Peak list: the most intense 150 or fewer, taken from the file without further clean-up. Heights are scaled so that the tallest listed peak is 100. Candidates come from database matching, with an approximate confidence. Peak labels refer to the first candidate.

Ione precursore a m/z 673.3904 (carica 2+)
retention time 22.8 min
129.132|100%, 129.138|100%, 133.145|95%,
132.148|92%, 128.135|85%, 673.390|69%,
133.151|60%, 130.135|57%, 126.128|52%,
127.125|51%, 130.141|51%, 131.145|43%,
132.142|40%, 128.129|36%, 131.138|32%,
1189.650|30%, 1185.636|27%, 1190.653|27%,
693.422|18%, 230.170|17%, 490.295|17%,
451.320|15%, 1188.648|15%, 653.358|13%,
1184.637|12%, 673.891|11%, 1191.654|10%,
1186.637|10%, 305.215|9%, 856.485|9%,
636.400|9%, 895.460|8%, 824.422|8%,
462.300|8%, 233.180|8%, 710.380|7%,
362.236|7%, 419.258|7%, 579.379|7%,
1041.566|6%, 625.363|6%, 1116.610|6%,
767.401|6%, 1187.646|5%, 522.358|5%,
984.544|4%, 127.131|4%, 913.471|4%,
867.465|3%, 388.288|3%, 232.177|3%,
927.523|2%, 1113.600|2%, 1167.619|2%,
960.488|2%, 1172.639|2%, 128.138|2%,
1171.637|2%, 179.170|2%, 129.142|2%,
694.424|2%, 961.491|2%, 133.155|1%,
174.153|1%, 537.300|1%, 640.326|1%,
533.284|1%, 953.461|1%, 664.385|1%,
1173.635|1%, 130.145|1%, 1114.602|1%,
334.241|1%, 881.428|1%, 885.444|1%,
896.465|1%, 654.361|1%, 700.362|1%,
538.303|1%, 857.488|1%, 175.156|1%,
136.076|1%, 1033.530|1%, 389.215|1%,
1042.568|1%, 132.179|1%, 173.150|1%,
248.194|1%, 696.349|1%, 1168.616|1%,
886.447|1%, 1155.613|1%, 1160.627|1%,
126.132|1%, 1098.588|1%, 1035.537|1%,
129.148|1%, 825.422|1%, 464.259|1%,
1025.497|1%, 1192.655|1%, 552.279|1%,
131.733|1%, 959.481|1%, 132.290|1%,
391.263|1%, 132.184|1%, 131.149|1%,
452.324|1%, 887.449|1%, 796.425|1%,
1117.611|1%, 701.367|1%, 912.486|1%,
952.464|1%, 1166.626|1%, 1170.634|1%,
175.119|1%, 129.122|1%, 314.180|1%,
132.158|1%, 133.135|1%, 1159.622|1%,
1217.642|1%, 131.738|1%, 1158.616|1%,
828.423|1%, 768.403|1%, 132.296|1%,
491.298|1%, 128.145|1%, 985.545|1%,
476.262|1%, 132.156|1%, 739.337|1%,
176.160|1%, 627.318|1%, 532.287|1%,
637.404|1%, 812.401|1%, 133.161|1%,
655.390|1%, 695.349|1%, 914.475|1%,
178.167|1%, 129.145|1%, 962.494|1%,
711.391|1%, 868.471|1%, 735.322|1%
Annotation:
tag reporter: 129.132
tag reporter: 129.138
tag reporter: 133.145
tag reporter: 132.148
tag reporter: 128.135
parent(2+): 673.390
tag reporter: 133.151
tag reporter: 130.135
tag reporter: 126.128
tag reporter: 127.125
tag reporter: 130.141
tag reporter: 131.145
tag reporter: 132.142
tag reporter: 128.129
tag reporter: 131.138
y5: 693.422
b3: 490.295
y1: 451.320
b4: 653.358
parent(2+) M+1: 673.891
whole tag: 305.215
y6: 856.485
y4: 636.400
b8: 895.460
b7: 824.422
a3: 462.300
b5: 710.380
b1: 362.236
b2: 419.258
y3: 579.379
a4: 625.363
b6: 767.401
y2: 522.358
y8: 984.544
tag reporter: 127.131
a8: 867.465
y7: 927.523
tag reporter: 128.138
tag reporter: 129.142
y5 M+1: 694.424
tag reporter: 133.155
parent-H2O(2+): 664.385
tag reporter: 130.145
a1: 334.241
b8 M+1: 896.465
b4 M+1: 654.361
y6 M+1: 857.488
immonium Y: 136.076
tag reporter: 126.132
b7 M+1: 825.422
a2: 391.263
tag reporter: 131.149
y1 M+1: 452.324
a7: 796.425
b6 M+1: 768.403
b3 M+1: 491.298
y8 M+1: 985.545
y4 M+1: 637.404
tag reporter: 129.145
a8 M+1: 868.471
Putative IDs:
* (+304.21)-GGAYGGGAK(+304.21) (99%)
PTMs: a TMTpro tag on the N-terminus and a TMTpro tag on K9
Mass error: +1.2 ppm
Explained intensity: 82%
Bonds covered: 8 of 8
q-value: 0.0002
Observed mass: 1344.766 Da

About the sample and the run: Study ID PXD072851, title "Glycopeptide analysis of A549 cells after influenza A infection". Recorded for this sample: organism: Homo sapiens; influenza A virus; strain: A549; material: cells; fraction: F14. Digestion: trypsin. Frag. method: HCD.